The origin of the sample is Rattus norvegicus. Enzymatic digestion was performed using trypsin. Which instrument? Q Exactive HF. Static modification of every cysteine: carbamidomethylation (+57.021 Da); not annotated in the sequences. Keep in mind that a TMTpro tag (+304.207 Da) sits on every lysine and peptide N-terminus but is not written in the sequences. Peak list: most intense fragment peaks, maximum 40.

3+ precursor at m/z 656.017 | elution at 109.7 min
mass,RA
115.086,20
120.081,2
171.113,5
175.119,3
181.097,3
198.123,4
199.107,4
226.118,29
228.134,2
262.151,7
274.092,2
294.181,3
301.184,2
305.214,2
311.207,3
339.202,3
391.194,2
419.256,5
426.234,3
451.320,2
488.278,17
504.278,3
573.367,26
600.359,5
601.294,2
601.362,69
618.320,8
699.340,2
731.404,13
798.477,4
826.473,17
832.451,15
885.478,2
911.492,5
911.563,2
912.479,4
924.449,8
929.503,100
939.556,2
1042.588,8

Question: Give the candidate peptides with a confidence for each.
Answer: NS(ph)LPQIPTLNLESR
Probability: 0.99

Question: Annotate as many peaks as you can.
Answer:
m/z 929.503: y8
m/z 601.362: b3-98
m/z 226.118: int. PQ
m/z 488.278: b2-98
m/z 826.473: b5-98
m/z 832.451: y7
m/z 731.404: y6
m/z 1042.588: y9
m/z 924.449: b5
m/z 618.320: y5
m/z 262.151: y2
m/z 171.113: int. PT-28
m/z 419.256: b1
m/z 911.492: y8-18
m/z 198.123: int. PQ-28
m/z 199.107: int. PT
m/z 912.479: y8-17
m/z 426.234: int. PTLN
m/z 175.119: y1
m/z 181.097: int. PT-18
m/z 504.278: y4
m/z 339.202: int. LPQ
m/z 699.340: b3
m/z 601.294: y5-17
m/z 305.214: cleaved tag
m/z 391.194: y3
m/z 228.134: int. LN
m/z 939.556: b6-98

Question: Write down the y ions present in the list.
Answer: y1, y2, y3, y4, y5, y6, y7, y8 and y9.